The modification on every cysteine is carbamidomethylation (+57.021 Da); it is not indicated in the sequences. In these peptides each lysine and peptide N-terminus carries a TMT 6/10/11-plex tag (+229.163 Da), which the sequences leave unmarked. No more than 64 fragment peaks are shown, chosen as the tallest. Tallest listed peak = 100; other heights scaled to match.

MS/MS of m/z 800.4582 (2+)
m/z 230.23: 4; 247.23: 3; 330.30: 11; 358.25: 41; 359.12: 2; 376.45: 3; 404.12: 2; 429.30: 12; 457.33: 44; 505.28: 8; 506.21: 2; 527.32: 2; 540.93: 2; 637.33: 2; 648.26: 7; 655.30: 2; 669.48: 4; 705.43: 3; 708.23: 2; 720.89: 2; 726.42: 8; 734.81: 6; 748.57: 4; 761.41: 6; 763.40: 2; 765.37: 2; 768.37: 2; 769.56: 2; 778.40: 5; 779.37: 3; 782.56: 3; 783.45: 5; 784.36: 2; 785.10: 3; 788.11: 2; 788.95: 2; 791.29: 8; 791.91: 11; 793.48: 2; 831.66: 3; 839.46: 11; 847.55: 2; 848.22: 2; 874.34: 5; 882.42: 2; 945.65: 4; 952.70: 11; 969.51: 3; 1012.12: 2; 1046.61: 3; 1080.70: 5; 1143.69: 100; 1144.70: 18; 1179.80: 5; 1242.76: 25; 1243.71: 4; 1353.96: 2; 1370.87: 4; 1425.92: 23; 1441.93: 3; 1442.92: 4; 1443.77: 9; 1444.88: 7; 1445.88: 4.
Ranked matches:
- QVPTALIGAVMDR (0.99)
Molecular formula: C67[13C]4H123N18[15N]O20S
Theoretical neutral mass: 1598.9017 Da
Protein: RING-type domain-containing protein (PAPYR_6404, A0ABQ8UFE7)
Observed mass: 1598.902 Da
Ions assigned:
| m/z | ion |
|---|---|
| 1143.69 | y11 |
| 457.33 | b2 |
| 358.25 | b1 |
| 1242.76 | y12 |
| 1425.92 | b12 |
| 1144.70 | y11 isotope |
| 429.30 | a2 |
| 330.30 | a1 |
| 839.46 | b6 |
| 952.70 | b7 |
| 791.29 | prec-H2O++ |
| 726.42 | b5 |
| 648.26 | y6 |
| 761.41 | y7 |
| 1080.70 | b9 |
| 1179.80 | b10 |
| 945.65 | y9 |
| 1243.71 | y12 isotope |
| 1046.61 | y10 |
| 655.30 | b4 |
| 359.12 | b1 isotope |
| 404.12 | y3-NH3 |

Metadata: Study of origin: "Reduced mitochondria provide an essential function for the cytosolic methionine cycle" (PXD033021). Sample: Paratrimastix pyriformis. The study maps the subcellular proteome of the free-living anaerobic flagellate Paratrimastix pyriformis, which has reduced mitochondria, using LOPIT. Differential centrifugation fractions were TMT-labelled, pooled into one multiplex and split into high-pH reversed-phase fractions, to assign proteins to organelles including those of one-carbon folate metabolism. Digestion was done with trypsin. MS2 spectra: CID, acquired on Orbitrap Fusion. Low-resolution MS/MS; allow 0.5 m/z on fragment masses.